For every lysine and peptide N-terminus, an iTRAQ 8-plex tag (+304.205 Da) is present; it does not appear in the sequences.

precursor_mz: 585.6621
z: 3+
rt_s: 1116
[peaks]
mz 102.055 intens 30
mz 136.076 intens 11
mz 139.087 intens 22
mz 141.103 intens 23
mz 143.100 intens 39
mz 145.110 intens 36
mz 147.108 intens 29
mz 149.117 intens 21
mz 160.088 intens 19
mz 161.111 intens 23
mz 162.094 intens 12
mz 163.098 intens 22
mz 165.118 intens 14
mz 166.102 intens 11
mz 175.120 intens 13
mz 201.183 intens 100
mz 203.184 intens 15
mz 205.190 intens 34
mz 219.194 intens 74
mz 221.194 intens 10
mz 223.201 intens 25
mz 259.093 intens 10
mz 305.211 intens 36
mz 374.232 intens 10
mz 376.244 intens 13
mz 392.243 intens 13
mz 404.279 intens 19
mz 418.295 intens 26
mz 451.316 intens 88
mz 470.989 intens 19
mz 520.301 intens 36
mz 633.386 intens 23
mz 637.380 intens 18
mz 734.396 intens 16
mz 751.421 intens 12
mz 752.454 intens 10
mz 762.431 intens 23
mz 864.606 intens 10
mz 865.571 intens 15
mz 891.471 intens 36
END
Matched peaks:
102.055: imm(E)
305.211: tag ion
392.243: b(1)
451.316: y(1)
520.301: b(2)
633.386: b(3)
637.380: y(3)
734.396: y(4)-NH3
751.421: y(4)
762.431: b(4)
891.471: b(5)
Top candidate: SQLEELNGEK
ID confidence: 99%
Could also be: none found
Mods: only the fixed ones | Molecular formula: C61[13C]14H127N19[15N]2O26 | Theoretical neutral mass: 1753.9672 Da | Precursor mass error: -1.5 ppm | Share of listed intensity explained: 33% | Bond coverage: 8 of 9 | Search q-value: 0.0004 | Protein match: Internexin neuronal intermediate filament protein, alpha b (A0A3Q1F529) | Protein's organism: Acanthochromis polyacanthus | Measured neutral mass: 1753.964 Da | Residues the ladder does not order: G8-E9

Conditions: Source organism: Acanthochromis polyacanthus. Conditions of this sample: material: whole brain; time: juvenile, 5 weeks old; extract: protein, tryptic peptides, SCX fractionated; mixed channels: control and elevated CO2 (short-term, long-term, inter-generational) for sensitive and tolerant parental phenotypes. Peptides were produced with trypsin as the protease. The instrument in this experiment was Q Exactive HF.